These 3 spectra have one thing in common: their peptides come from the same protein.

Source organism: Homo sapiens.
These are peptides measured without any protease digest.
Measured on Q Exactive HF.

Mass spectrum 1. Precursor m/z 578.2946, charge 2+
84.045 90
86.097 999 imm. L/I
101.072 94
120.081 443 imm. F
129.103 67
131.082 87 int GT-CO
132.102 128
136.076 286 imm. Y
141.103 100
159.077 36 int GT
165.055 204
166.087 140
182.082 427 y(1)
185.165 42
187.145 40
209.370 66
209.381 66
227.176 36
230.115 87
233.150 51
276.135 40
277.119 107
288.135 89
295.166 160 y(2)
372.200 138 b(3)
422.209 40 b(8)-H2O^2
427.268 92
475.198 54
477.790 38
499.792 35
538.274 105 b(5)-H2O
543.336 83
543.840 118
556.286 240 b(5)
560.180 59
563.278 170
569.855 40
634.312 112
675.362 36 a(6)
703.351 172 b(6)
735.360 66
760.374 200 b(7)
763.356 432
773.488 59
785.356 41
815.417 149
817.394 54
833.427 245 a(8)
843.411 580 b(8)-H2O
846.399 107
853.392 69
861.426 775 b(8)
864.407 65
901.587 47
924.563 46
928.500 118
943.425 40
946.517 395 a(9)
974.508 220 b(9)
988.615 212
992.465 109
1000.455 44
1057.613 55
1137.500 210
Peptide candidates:
#1 RTNPSFGTLY (confident, 99%)

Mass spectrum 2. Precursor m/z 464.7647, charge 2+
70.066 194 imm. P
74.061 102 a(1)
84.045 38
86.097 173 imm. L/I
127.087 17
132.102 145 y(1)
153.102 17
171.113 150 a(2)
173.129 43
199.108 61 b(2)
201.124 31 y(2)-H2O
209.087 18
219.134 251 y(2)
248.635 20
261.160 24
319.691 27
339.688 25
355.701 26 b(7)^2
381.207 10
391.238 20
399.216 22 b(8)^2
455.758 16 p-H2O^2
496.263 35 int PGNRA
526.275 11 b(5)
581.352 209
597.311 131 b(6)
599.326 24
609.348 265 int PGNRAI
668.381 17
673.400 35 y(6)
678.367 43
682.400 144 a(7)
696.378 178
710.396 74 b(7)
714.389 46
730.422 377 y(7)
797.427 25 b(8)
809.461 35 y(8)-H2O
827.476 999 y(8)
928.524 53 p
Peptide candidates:
#1 TPGNRAISL (confident, 99%)

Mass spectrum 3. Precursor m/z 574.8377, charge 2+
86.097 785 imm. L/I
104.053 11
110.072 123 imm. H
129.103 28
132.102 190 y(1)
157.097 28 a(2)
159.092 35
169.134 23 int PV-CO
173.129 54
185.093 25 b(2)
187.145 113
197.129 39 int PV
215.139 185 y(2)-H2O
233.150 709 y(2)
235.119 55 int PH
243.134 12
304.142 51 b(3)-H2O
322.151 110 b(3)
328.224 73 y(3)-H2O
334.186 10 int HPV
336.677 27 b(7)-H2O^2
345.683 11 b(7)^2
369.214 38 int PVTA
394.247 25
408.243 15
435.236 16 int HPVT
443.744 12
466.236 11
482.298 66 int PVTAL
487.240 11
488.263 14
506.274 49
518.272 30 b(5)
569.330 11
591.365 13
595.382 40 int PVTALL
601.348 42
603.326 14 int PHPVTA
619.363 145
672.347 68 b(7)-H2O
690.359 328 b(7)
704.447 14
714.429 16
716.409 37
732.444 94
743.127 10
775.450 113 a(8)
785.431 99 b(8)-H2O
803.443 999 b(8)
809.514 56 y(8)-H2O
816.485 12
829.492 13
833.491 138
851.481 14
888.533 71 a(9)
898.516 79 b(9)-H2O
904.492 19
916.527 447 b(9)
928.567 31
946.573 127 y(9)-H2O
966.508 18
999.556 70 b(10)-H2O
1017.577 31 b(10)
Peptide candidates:
#1 SPHPVTALLTL (confident, 99%)

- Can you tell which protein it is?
  Mucin-16 (MUC16, Q8WXI7).